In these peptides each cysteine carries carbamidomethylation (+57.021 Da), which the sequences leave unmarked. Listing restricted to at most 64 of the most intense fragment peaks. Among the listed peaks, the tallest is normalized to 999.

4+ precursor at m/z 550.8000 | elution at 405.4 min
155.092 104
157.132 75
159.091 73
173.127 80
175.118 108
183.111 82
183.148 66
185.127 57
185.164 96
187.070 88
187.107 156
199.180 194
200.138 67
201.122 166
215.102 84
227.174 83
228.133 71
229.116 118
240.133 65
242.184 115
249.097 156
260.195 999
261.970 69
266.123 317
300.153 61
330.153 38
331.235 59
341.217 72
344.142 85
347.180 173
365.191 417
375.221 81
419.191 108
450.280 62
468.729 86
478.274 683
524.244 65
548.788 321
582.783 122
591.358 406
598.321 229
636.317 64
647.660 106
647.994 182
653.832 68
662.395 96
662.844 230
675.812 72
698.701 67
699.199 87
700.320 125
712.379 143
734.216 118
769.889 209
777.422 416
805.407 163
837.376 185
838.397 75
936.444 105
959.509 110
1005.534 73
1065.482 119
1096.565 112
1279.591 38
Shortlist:
1) HQVLLADVEVHAERVEDLK (99%)
Modifications: none | Chemical formula: C96H158N28O31 | Monoisotopic mass: 2199.1648 Da | Mass error: +2.8 ppm | Share of listed intensity explained: 76% | Source protein: SH3 domain-containing protein (TRIADDRAFT_59818, B3S6I6) | Position in protein: 1646-1664 | Precursor neutral mass: 2199.171 Da
Peak labels:
157.132,int LA-CO
185.127,int LA
187.070,int AD
187.107,int DV-CO
199.180,int LL-CO
200.138,int QV-CO
201.122,int VE-CO
215.102,int DV
227.174,int LL
228.133,int QV
229.116,int VE
242.184,y2-H2O
249.097,b2-NH3
260.195,y2
266.123,b2
300.153,int LAD
341.217,int QVL
344.142,int DVE
347.180,b3-H2O
365.191,b3
375.221,y3
450.280,a4
478.274,b4
548.788,y9++
591.358,b5
598.321,y10++
647.660,b17+++
647.994,b17+++ iso1
653.832,y11-H2O++
662.395,b6
662.844,y11++
712.379,y12++
769.889,y13++
777.422,b7
805.407,y14++
959.509,y8
1005.534,b9
1096.565,y9

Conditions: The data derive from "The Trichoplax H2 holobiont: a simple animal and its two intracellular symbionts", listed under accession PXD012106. The sample material stems from Trichoplax sp. H2. Sample details: material: whole animals. The peptides result from digestion with trypsin. Acquisition: HCD on Q Exactive.